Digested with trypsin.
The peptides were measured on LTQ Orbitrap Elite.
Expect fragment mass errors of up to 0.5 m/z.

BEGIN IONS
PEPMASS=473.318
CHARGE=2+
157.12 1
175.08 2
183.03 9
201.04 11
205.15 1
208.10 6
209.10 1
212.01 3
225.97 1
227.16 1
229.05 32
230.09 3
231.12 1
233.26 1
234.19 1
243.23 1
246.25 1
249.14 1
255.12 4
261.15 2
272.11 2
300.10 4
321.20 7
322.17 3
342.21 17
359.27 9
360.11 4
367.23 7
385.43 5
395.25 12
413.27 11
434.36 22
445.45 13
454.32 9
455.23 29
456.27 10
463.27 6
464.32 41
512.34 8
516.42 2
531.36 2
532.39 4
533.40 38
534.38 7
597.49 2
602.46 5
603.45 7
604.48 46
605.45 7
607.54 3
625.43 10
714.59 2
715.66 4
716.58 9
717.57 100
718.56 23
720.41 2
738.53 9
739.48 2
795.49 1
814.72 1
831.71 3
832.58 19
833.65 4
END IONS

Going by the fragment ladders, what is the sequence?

The precursor at m/z 473.318 with charge 2+ has a neutral mass of 944.621 Da.

y ions read from the C-terminal end; the starting point is water plus a proton (19.018):
y? 208.10: +189.08 = an unread stretch
y? 321.20: +113.10 = L/I
y? 434.36: +113.16 = L/I
y? 533.40: +99.04 = V
y? 604.48: +71.08 = A
y? 717.57: +113.09 = L/I
y? 832.58: +115.01 = D
Final y -> MH+: 113.05 = L/I

b ions, from the N-terminus, starting at a proton (1.007):
b2 229.05: +228.04 = possibly D + L/I, or E + V, or M + P, or N + N
b3 342.21: +113.16 = L/I
b4 413.27: +71.06 = A
b5 512.34: +99.07 = V
b6 625.43: +113.09 = L/I
b7 738.53: +113.10 = L/I
b8 795.49: +56.96 = G
From the last b ion to the whole peptide (MH+, less water): 132.13 = an unread stretch

Partial sequence: LDLAVLLG[gap 132.13]. Any L could be I.

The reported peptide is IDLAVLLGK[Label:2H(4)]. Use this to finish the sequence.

K[Label:2H(4)] weighs 132.120, for the gap of 132.13.
Whole peptide: calculated 944.621 Da, measured 944.621.

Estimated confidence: 0.99
Fragment annotation: 208.10 is y2; 321.20 is y3; 434.36 is y4; 533.40 is y5; 604.48 is y6; 717.57 is y7; 359.27 is y7^2; 832.58 is y8; 229.05 is b2; 342.21 is b3; 413.27 is b4; 512.34 is b5; 625.43 is b6; 738.53 is b7; 795.49 is b8; 395.25 is b4-H2O; 607.54 is b6-H2O; 720.41 is b7-H2O; 201.04 is a2; 597.49 is a6; 464.32 is precursor-H2O^2; 534.38 is y5 13C; 605.45 is y6 13C; 718.56 is y7 13C; 739.48 is b7 13C; 833.65 is y8 13C